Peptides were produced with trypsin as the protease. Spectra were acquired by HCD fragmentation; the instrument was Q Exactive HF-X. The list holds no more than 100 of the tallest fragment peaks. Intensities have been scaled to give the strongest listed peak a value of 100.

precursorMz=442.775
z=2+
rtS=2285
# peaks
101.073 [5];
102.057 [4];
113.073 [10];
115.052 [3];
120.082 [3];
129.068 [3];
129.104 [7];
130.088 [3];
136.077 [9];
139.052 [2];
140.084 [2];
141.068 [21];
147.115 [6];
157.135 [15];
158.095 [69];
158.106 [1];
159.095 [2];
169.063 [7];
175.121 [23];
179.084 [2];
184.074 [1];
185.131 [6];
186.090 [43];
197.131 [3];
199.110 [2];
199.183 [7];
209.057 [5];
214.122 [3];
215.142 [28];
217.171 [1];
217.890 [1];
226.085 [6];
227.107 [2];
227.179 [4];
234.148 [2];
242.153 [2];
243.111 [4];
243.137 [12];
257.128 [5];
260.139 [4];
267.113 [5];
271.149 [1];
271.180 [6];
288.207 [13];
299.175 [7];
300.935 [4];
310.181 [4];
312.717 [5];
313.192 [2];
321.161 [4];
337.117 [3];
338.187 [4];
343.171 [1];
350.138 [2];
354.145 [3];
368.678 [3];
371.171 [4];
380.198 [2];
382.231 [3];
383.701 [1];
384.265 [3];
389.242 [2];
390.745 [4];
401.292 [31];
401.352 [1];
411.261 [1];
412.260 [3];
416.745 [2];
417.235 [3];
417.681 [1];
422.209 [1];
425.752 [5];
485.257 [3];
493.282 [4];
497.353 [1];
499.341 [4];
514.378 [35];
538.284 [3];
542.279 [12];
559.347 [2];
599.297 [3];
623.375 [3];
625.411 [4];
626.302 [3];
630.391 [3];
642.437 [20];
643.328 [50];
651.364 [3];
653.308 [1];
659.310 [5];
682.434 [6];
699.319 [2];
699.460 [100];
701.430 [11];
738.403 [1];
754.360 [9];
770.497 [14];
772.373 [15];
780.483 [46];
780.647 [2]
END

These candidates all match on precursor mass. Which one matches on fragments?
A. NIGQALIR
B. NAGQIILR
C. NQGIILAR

It's B: NAGQIILR.

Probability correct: 99%
Peak annotations:
y1 +R 175.121
y2 +L 288.207
y3 +I 401.292
y4 +I 514.378
y5 +Q 642.437
y6 +G 699.460
y7 +A 770.497
b2 +NA 186.090
b3 +G 243.111
b4 +Q 371.171
y2-NH3 271.180
y3-NH3 384.265
y4-NH3 497.353
y5-NH3 625.411
y6-NH3 682.434
b2-NH3 169.063
b3-NH3 226.085
b4-NH3 354.145
a2 158.095
int(AG) 129.068
int(II-CO) 199.183
int(II) 227.179
int(QI) 242.153
int(AGQ) 257.128
int(GQI) 299.175
int(GQII) 412.260
immonium Q 101.073